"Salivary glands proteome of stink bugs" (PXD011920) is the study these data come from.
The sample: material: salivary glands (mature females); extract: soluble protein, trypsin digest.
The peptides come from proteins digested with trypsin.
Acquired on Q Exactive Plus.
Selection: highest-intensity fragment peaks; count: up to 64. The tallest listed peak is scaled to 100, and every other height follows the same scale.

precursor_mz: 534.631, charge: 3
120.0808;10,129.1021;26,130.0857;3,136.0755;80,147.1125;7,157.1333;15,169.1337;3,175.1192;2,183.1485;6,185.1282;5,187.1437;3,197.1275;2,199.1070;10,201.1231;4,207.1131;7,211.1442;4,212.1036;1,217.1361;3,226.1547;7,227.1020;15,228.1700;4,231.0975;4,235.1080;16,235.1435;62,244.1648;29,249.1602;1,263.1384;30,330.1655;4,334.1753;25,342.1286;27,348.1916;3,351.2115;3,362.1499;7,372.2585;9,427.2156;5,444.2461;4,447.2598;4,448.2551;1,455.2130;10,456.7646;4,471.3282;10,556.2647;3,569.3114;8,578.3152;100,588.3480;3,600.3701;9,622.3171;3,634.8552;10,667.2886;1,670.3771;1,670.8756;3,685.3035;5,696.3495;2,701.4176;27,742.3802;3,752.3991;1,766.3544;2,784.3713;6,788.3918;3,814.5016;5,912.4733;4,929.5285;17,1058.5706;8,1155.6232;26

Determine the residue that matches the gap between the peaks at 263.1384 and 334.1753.
Here the gap is 71.0369, a match for alanine (A) with its residue mass of 71.0371.

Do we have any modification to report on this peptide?
Modifications to report: none.

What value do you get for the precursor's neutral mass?
In daltons, 1600.871, from (m/z − 1.00728) × 3.

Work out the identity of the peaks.
- 129.1021: y1-18
- 130.0857: y1-17
- 136.0755: Y immonium
- 147.1125: y1
- 157.1333: AL-28 internal
- 183.1485: LP-28 internal
- 185.1282: AL internal
- 199.1070: PE-28 internal
- 207.1131: YA-28 internal
- 211.1442: LP internal
- 226.1547: y2-18
- 227.1020: PE internal
- 228.1700: VK internal
- 231.0975: TE internal
- 235.1080: YA internal
- 235.1435: a2
- 244.1648: y2
- 263.1384: b2
- 330.1655: DIT internal
- 334.1753: b3
- 342.1286: PED internal
- 348.1916: YAL internal
- 351.2115: y6(2+)
- 372.2585: y3
- 447.2598: b4
- 455.2130: LPED internal
- 471.3282: y4
- 569.3114: y10-18(2+)
- 578.3152: y10(2+)
- 600.3701: y5
- 634.8552: y11(2+)
- 670.3771: y12(2+)
- 685.3035: PEDITE internal
- 701.4176: y6
- 814.5016: y7
- 929.5285: y8
- 1058.5706: y9
- 1155.6232: y10

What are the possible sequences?
VYALPEDITEVKPK 0.99